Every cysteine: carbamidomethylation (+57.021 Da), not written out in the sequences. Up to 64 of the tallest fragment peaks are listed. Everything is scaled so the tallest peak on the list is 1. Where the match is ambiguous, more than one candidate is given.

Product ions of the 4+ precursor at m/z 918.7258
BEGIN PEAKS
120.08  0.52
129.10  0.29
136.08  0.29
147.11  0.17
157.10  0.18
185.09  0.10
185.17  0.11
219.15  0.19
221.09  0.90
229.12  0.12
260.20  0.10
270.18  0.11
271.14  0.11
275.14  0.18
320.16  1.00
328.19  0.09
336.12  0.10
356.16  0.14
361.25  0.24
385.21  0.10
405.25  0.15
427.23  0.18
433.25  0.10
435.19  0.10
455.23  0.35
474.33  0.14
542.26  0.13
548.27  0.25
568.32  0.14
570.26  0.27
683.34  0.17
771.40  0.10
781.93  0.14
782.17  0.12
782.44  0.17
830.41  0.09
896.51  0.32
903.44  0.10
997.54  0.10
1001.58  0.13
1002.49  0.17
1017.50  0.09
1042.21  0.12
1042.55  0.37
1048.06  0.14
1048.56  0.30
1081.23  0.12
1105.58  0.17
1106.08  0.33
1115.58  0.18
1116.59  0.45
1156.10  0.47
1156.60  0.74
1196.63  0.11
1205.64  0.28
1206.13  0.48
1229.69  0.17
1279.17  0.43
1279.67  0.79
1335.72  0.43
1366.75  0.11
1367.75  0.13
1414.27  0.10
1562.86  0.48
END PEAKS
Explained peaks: 120.08 is imm(F) | 129.10 is y1-H2O | 136.08 is imm(Y) | 147.11 is y1 | 157.10 is GV internal | 185.09 is PS internal | 221.09 is b2 | 229.12 is ID internal | 260.20 is y2 | 270.18 is GVI internal | 271.14 is NGV internal | 320.16 is b3 | 328.19 is VID internal | 356.16 is PSNG internal | 361.25 is y3 | 385.21 is GVID internal | 405.25 is a4 | 433.25 is b4 | 455.23 is PSNGV internal | 474.33 is y4 | 548.27 is b5 | 568.32 is PSNGVI internal | 781.93 is y14^2 | 782.44 is y14^2 13C | 896.51 is y16^2 | 903.44 is b9 | 997.54 is y18^2 | 1001.58 is y9 | 1002.49 is b10 | 1042.21 is y29^3 | 1042.55 is y29^3 13C | 1048.06 is y19^2 | 1048.56 is y19^2 13C | 1105.58 is y20^2 | 1106.08 is y20^2 13C | 1115.58 is b11 | 1116.59 is y10 | 1156.10 is y21^2 | 1156.60 is y21^2 13C | 1196.63 is y22-H2O^2 | 1205.64 is y22^2 | 1206.13 is y22^2 13C | 1229.69 is y11 | 1279.17 is y23^2 | 1279.67 is y23^2 13C | 1335.72 is y24^2 | 1366.75 is y12 | 1367.75 is y12 13C | 1562.86 is y14
Top hit: YGVIDPSNGVIFVTDTSDTKPVHIDENNGLITIK
How sure: 0.99
Modifications: none
Calculated monoisotopic mass: 3670.8730 Da
Precursor mass error: +0.3 ppm
Cleavages seen: 22 of 33
From protein: Protein 4.1 homolog isoform X1 (LOC113494423, A0A7E5VJS5)
Location: 2228-2261
Organism: Trichoplusia ni
Observed mass: 3670.874 Da
Order not fixed by the main ion series: Y1-G2, P6-G9, S17-D18, T19-K20, P21-V22, E26-L30

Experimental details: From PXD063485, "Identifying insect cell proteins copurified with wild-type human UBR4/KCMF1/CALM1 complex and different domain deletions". The sample derives from Trichoplusia ni. Recorded for this sample: strain: High Five cells; material: purified recombinant human UBR4/KCMF1/CALM1 complex with copurified insect proteins; extract: HisTrap affinity and size-exclusion purification. Digestion enzyme: trypsin. Setup: Orbitrap Exploris 480, HCD.